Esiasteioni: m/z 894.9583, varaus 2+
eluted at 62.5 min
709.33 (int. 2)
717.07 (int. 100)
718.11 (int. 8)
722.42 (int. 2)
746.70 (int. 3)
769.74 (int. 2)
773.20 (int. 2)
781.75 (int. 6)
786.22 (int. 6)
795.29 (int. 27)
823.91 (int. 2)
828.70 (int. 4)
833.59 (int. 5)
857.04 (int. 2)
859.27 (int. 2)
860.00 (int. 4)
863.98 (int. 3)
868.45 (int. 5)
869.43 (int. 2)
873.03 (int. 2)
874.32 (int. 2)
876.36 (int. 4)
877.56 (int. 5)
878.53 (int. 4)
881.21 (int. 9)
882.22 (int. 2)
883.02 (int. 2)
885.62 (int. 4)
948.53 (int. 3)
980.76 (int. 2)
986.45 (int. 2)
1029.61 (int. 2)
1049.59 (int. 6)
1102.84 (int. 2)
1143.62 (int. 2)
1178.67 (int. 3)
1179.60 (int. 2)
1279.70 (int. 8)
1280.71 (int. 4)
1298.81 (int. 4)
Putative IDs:
- AEPLVTETDSPVEVFR, 0.99
Chemical formula: C79H125N19O28; Theoretical neutral mass: 1787.8941 Da; Mass error: +4.4 ppm; Intensity explained: 23%; Cleavages seen: 6 of 15; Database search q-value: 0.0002; From protein: Neurensin-2 (Nrsn2, Q5HZK2); Location: 147-162; Protein's organism: Mus musculus; Precursor neutral mass: 1787.902 Da; Stretches of unproven order: A1-E2, P3-V5, S10-R16
Identified fragments: b7-18 722.42; y14(2+) 795.29; y7 833.59; y8 948.53; y9 1049.59; y10 1178.67; y10 iso1 1179.60; y11 1279.70; y11 iso1 1280.71

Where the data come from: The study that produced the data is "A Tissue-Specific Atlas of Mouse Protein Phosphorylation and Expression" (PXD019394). organism=Mus musculus. Conditions of this sample: run type: fraction series; material: brain; extract: whole proteome, in-gel tryptic digest; fraction: 11. Protein digestion was performed with trypsin. MS2 spectra: CID, acquired on LTQ Orbitrap. Fragment m/z values are accurate only to about 0.5.